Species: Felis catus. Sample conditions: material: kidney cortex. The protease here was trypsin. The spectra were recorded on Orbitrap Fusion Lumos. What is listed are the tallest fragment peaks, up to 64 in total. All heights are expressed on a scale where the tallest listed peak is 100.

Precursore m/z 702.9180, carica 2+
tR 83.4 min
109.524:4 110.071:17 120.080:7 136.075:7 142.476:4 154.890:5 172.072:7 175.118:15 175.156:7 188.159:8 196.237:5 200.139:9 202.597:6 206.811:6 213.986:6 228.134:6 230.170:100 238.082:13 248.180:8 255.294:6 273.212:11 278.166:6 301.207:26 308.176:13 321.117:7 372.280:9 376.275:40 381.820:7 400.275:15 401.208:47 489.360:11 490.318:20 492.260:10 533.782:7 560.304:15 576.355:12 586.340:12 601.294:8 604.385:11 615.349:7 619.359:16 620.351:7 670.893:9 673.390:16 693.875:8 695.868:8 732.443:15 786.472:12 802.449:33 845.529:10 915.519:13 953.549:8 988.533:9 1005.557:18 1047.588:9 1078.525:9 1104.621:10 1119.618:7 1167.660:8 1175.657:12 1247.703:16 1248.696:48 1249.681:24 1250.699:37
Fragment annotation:
m/z 230.170: intact tag
m/z 273.212: a1
m/z 301.207: b1
m/z 372.280: a2
m/z 376.275: y1
m/z 400.275: b2
m/z 490.318: y2
m/z 560.304: b3
m/z 619.359: y3
m/z 620.351: y3 M+1
m/z 673.390: b4
m/z 732.443: y4
m/z 786.472: b5
m/z 845.529: y5
m/z 915.519: b6
m/z 988.533: y6-17
m/z 1005.557: y6
m/z 1104.621: y7
Interpretation: [TMT6plex]-AVC[Carbamidomethyl]LLENK[TMT6plex]
Certainty: 99%
Next best: -
Modifications: a TMT 6/10/11-plex tag on the N-terminus, carbamidomethylation on C3 and a TMT 6/10/11-plex tag on K8
Error: +0.2 ppm
Intensity explained: 40%
Source protein: Phenazine biosynthesis like protein domain containing (PBLD, A0ABI7ZBV2)
Location: 22-29
Precursor neutral mass: 1403.821 Da